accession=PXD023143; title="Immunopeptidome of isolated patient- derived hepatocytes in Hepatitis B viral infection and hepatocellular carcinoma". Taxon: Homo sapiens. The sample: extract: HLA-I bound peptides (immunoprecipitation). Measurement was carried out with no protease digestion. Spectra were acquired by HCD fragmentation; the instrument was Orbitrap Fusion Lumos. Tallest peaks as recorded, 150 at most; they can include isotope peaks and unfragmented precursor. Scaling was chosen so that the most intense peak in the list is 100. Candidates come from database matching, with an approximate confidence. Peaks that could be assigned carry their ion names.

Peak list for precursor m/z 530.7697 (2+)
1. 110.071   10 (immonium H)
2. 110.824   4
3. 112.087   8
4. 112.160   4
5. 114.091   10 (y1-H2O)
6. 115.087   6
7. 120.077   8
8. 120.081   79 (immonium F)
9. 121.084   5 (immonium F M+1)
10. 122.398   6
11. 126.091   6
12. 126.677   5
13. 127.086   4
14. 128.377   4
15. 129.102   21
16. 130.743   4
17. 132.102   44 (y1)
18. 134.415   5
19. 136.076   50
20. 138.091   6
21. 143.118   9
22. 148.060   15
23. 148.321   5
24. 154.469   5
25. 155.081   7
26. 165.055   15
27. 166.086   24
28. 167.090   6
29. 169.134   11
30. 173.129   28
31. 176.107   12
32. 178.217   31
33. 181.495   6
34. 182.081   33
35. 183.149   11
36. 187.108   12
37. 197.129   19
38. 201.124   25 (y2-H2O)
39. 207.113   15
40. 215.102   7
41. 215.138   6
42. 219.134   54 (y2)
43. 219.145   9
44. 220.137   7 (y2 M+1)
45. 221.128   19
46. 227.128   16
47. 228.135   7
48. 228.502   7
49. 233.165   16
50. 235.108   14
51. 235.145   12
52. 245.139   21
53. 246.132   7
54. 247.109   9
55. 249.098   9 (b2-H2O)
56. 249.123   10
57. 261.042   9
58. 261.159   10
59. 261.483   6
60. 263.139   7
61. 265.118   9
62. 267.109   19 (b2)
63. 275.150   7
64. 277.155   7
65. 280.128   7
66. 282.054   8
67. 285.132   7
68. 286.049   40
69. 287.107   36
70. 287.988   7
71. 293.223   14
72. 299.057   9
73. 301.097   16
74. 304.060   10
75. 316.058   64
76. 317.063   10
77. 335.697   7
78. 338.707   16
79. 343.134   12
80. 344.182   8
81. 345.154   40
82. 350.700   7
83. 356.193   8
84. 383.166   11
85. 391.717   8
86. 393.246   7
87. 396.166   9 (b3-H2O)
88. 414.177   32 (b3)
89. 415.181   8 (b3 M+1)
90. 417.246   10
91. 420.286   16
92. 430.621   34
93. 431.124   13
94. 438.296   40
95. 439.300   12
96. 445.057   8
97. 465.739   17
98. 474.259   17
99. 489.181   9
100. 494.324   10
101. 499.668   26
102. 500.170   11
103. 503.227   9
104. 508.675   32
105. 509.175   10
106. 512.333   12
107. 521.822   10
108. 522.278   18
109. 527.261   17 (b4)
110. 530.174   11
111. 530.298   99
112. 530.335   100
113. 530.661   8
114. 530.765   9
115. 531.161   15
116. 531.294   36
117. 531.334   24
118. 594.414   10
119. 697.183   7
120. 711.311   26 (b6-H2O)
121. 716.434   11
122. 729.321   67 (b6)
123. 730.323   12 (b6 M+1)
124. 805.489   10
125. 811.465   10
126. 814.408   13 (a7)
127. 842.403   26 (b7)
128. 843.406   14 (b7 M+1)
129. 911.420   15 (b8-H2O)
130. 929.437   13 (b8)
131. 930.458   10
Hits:
* EHFISDLSI, probability 99%
Modifications: none; Molecular formula: C48H73N11O16; Monoisotopic mass: 1059.5237 Da; Precursor error: +1.1 ppm; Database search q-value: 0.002; Species: Homo sapiens